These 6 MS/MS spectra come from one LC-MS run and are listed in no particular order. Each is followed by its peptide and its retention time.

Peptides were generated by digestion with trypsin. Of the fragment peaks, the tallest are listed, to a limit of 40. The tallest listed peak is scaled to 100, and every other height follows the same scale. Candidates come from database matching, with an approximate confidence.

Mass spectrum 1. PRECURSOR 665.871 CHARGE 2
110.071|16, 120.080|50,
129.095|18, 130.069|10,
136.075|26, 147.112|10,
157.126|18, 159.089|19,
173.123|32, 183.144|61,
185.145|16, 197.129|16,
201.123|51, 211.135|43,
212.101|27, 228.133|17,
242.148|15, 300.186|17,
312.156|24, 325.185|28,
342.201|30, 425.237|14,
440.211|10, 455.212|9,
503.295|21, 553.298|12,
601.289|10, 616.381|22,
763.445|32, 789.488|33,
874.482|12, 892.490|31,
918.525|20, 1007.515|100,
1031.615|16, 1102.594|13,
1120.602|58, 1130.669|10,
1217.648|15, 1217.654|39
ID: LPIDEFISLAGR
Certainty: 0.99
Fragment annotation:
110.071|16 = unknown, 120.080|50 = immonium F,
129.095|18 = unknown, 130.069|10 = unknown,
136.075|26 = unknown, 147.112|10 = unknown,
157.126|18 = unknown, 159.089|19 = unknown,
173.123|32 = unknown, 183.144|61 = unknown,
185.145|16 = unknown, 197.129|16 = unknown,
201.123|51 = unknown, 211.135|43 = unknown,
212.101|27 = unknown, 228.133|17 = unknown,
242.148|15 = internal-LAG, 300.186|17 = unknown,
312.156|24 = unknown, 325.185|28 = unknown,
342.201|30 = unknown, 425.237|14 = unknown,
440.211|10 = unknown, 455.212|9 = internal-PIDE,
503.295|21 = y5, 553.298|12 = unknown,
601.289|10 = unknown, 616.381|22 = y6,
763.445|32 = y7, 789.488|33 = unknown,
874.482|12 = y8-H2O, 892.490|31 = y8,
918.525|20 = unknown, 1007.515|100 = y9,
1031.615|16 = unknown, 1102.594|13 = y10-H2O,
1120.602|58 = y10, 1130.669|10 = unknown,
1217.648|15 = unknown, 1217.654|39 = y11
Recorded at 66.7 min

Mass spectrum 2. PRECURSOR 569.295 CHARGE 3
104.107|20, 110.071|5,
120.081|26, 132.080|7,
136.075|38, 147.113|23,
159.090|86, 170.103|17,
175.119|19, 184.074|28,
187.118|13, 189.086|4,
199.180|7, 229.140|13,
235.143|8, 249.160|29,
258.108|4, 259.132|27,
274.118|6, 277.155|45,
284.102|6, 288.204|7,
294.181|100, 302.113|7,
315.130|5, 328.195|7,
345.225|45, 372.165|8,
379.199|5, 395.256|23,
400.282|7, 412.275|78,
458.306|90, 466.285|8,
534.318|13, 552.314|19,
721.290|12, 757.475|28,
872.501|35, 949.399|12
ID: WGQEGYIDWLIGLR
Certainty: 0.95
Fragment annotation:
104.107|20 = unknown, 110.071|5 = unknown,
120.081|26 = unknown, 132.080|7 = unknown,
136.075|38 = immonium Y, 147.113|23 = unknown,
159.090|86 = immonium W, 170.103|17 = unknown,
175.119|19 = y1, 184.074|28 = unknown,
187.118|13 = unknown, 189.086|4 = unknown,
199.180|7 = unknown, 229.140|13 = unknown,
235.143|8 = unknown, 249.160|29 = internal-YI-CO,
258.108|4 = internal-QE, 259.132|27 = unknown,
274.118|6 = internal-DW-CO, 277.155|45 = internal-YI,
284.102|6 = unknown, 288.204|7 = y2,
294.181|100 = unknown, 302.113|7 = internal-DW,
315.130|5 = internal-GQE, 328.195|7 = y3-NH3,
345.225|45 = y3, 372.165|8 = b3,
379.199|5 = unknown, 395.256|23 = unknown,
400.282|7 = unknown, 412.275|78 = unknown,
458.306|90 = y4, 466.285|8 = unknown,
534.318|13 = unknown, 552.314|19 = unknown,
721.290|12 = b6, 757.475|28 = y6,
872.501|35 = y7, 949.399|12 = b8
Recorded at 83.0 min

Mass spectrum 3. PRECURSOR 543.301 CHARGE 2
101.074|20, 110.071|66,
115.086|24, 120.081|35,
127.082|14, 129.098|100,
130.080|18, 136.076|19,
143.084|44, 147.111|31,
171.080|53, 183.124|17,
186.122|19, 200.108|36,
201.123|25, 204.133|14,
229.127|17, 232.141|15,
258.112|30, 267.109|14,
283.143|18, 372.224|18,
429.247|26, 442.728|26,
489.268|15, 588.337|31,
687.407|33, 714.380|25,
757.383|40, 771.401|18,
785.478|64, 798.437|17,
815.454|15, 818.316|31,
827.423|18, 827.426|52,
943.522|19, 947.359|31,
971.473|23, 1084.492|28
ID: AAGAQVVDNLK
Certainty: 0.99
Fragment annotation:
101.074|20 = unknown, 110.071|66 = unknown,
115.086|24 = a2, 120.081|35 = unknown,
127.082|14 = unknown, 129.098|100 = unknown,
130.080|18 = unknown, 136.076|19 = unknown,
143.084|44 = b2, 147.111|31 = y1,
171.080|53 = unknown, 183.124|17 = unknown,
186.122|19 = unknown, 200.108|36 = unknown,
201.123|25 = unknown, 204.133|14 = unknown,
229.127|17 = unknown, 232.141|15 = unknown,
258.112|30 = unknown, 267.109|14 = unknown,
283.143|18 = unknown, 372.224|18 = unknown,
429.247|26 = unknown, 442.728|26 = unknown,
489.268|15 = y4, 588.337|31 = y5,
687.407|33 = y6, 714.380|25 = unknown,
757.383|40 = unknown, 771.401|18 = unknown,
785.478|64 = unknown, 798.437|17 = y7-NH3,
815.454|15 = y7, 818.316|31 = unknown,
827.423|18 = unknown, 827.426|52 = unknown,
943.522|19 = y9, 947.359|31 = unknown,
971.473|23 = unknown, 1084.492|28 = unknown
Recorded at 10.9 min

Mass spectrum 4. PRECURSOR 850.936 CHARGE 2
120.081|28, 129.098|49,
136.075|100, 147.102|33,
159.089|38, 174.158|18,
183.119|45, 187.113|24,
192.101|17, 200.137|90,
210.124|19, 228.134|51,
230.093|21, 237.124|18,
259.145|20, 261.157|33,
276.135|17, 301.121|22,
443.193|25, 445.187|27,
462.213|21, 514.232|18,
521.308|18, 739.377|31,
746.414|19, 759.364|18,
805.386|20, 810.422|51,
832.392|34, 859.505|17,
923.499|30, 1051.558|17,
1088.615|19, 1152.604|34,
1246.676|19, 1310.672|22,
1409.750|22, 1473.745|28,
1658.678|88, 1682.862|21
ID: QVYSATQLAAM(ox)FINK
Certainty: 0.99
Fragment annotation:
120.081|28 = immonium F, 129.098|49 = unknown,
136.075|100 = immonium Y, 147.102|33 = unknown,
159.089|38 = unknown, 174.158|18 = unknown,
183.119|45 = unknown, 187.113|24 = unknown,
192.101|17 = unknown, 200.137|90 = a2,
210.124|19 = b2-H2O, 228.134|51 = b2,
230.093|21 = unknown, 237.124|18 = unknown,
259.145|20 = unknown, 261.157|33 = y2,
276.135|17 = unknown, 301.121|22 = unknown,
443.193|25 = unknown, 445.187|27 = unknown,
462.213|21 = unknown, 514.232|18 = unknown,
521.308|18 = y4, 739.377|31 = y6,
746.414|19 = y7-CH4SO, 759.364|18 = unknown,
805.386|20 = unknown, 810.422|51 = y7,
832.392|34 = unknown, 859.505|17 = y8-CH4SO,
923.499|30 = y8, 1051.558|17 = y9,
1088.615|19 = y10-CH4SO, 1152.604|34 = y10,
1246.676|19 = y12-CH4SO, 1310.672|22 = y12,
1409.750|22 = unknown, 1473.745|28 = y13,
1658.678|88 = unknown, 1682.862|21 = unknown
Recorded at 54.5 min

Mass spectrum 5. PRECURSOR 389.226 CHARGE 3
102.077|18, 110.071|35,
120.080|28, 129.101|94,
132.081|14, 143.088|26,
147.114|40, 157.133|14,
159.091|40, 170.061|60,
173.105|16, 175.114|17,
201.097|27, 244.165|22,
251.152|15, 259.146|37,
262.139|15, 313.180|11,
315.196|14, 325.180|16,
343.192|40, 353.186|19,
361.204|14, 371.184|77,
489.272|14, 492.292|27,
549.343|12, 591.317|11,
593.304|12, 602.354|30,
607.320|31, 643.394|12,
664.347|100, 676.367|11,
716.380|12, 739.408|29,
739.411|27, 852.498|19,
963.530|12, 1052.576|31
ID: LAELHLNLDK
Certainty: 0.90
Fragment annotation:
102.077|18 = unknown, 110.071|35 = immonium H,
120.080|28 = unknown, 129.101|94 = y1-H2O,
132.081|14 = unknown, 143.088|26 = unknown,
147.114|40 = y1, 157.133|14 = a2,
159.091|40 = unknown, 170.061|60 = unknown,
173.105|16 = unknown, 175.114|17 = unknown,
201.097|27 = unknown, 244.165|22 = unknown,
251.152|15 = unknown, 259.146|37 = unknown,
262.139|15 = y2, 313.180|11 = unknown,
315.196|14 = unknown, 325.180|16 = unknown,
343.192|40 = unknown, 353.186|19 = unknown,
361.204|14 = y6-H2O^2+, 371.184|77 = unknown,
489.272|14 = y4, 492.292|27 = unknown,
549.343|12 = unknown, 591.317|11 = unknown,
593.304|12 = unknown, 602.354|30 = y5,
607.320|31 = unknown, 643.394|12 = unknown,
664.347|100 = unknown, 676.367|11 = unknown,
716.380|12 = unknown, 739.408|29 = unknown,
739.411|27 = y6, 852.498|19 = y7,
963.530|12 = y8-H2O, 1052.576|31 = y9
Recorded at 27.9 min

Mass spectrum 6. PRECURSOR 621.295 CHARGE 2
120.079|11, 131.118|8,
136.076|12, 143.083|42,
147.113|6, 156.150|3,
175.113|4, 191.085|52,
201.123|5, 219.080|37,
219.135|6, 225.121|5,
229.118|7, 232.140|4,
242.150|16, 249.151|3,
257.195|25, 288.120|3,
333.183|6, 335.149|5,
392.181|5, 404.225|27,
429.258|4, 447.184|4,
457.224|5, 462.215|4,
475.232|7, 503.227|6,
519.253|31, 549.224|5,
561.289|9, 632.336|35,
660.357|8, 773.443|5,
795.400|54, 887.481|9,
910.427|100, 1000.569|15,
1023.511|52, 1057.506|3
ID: SMIDYLDATGR
Certainty: 0.99
Fragment annotation:
120.079|11 = unknown, 131.118|8 = unknown,
136.076|12 = immonium Y, 143.083|42 = unknown,
147.113|6 = unknown, 156.150|3 = unknown,
175.113|4 = unknown, 191.085|52 = a2,
201.123|5 = internal-ID-CO, 219.080|37 = b2,
219.135|6 = unknown, 225.121|5 = unknown,
229.118|7 = internal-ID, 232.140|4 = y2,
242.150|16 = unknown, 249.151|3 = unknown,
257.195|25 = unknown, 288.120|3 = internal-DAT,
333.183|6 = unknown, 335.149|5 = unknown,
392.181|5 = internal-IDY, 404.225|27 = y4,
429.258|4 = unknown, 447.184|4 = unknown,
457.224|5 = unknown, 462.215|4 = unknown,
475.232|7 = unknown, 503.227|6 = unknown,
519.253|31 = y5, 549.224|5 = unknown,
561.289|9 = unknown, 632.336|35 = y6,
660.357|8 = unknown, 773.443|5 = unknown,
795.400|54 = y7, 887.481|9 = unknown,
910.427|100 = y8, 1000.569|15 = unknown,
1023.511|52 = y9, 1057.506|3 = unknown
Likely co-fragmented peptide: LQINLVVEDAK, 2+, precursor 621.36. Ions: 147.113 = y1; 242.150 = b2; 561.289 = y5; 660.357 = y6; 773.443 = y7; 887.481 = y8; 1000.569 = y9
Recorded at 41.9 min